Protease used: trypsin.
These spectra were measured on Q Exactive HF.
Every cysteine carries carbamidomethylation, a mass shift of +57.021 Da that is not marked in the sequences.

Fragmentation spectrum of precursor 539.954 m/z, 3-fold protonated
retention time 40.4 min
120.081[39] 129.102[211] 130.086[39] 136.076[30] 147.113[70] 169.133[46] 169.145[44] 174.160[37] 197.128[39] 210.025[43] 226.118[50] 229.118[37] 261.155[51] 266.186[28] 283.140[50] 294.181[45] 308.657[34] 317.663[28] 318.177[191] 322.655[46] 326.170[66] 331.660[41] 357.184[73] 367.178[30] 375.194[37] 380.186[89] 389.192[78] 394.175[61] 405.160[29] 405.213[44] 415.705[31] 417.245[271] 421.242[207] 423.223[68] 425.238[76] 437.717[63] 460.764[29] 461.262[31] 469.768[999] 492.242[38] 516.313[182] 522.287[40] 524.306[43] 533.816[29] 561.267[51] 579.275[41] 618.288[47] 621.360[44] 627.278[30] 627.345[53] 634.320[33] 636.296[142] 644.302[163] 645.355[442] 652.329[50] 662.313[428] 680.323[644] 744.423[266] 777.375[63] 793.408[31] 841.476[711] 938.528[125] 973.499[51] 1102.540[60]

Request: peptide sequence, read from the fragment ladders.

Precursor: m/z 539.954; charge: 3+; neutral mass: 1616.840 Da.

Beginning at water plus a proton (19.018), read the y ions from the C-terminus:
y1 147.113: +128.095 = K
y2 261.155: +114.042 = N
y3 318.177: +57.022 = G
y4 417.245: +99.068 = V
y5 516.313: +99.068 = V
y6 645.355: +129.042 = E
y7 744.423: +99.068 = V
y8 841.476: +97.053 = P
y9 938.528: +97.052 = P
What is left from the last y ion to MH+: 679.32 = a stretch that the mass alone does not identify

b ions read from the N-terminal end; the starting point is a proton (1.007):
b 405.213: +404.206 = a stretch that the mass alone does not identify
b 492.242: +87.029 = S
b 579.275: +87.033 = S
b 680.323: +101.048 = T
b 777.375: +97.052 = P
b 973.499: +196.124 = maybe P + V; order not shown
b 1102.540: +129.041 = E

These singly charged ions give only part of the sequence: [gap 404.206]SSTPPVEVVGNK.

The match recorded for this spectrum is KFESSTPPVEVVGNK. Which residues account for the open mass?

KFE accounts for the 404.206 gap (calc. 404.206).
Whole peptide: calculated 1616.841 Da, measured 1616.840.

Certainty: 99%
Peaks accounted for:
469.768 y_9^2
841.476 y_8
680.323 b_6
645.355 y_6
662.313 b_6-H2O
417.245 y_4
744.423 y_7
129.102 y_1-H2O
421.242 y_8^2
318.177 y_3
516.313 y_5
938.528 y_9
380.186 b_7-H2O^2
389.192 b_7^2
425.238 PVEV internal
147.113 y_1
423.223 PPVE internal
326.170 PVE internal
777.375 b_7
437.717 b_8^2
1102.540 b_10
627.345 y_6-H2O
261.155 y_2
561.267 b_5-H2O
973.499 b_9
652.329 a_6
169.133 PV-CO internal
294.181 PPV internal
621.360 PPVEVV internal
405.213 b_3
524.306 PVEVV internal
579.275 b_5
331.660 b_6-H2O^2
522.287 PPVEV internal
130.086 y_1-NH3
120.081 imm. F
197.128 PV internal
492.242 b_4
229.118 VE internal
461.262 y_9-H2O^2 M+1
405.160 ESST internal
460.764 y_9-H2O^2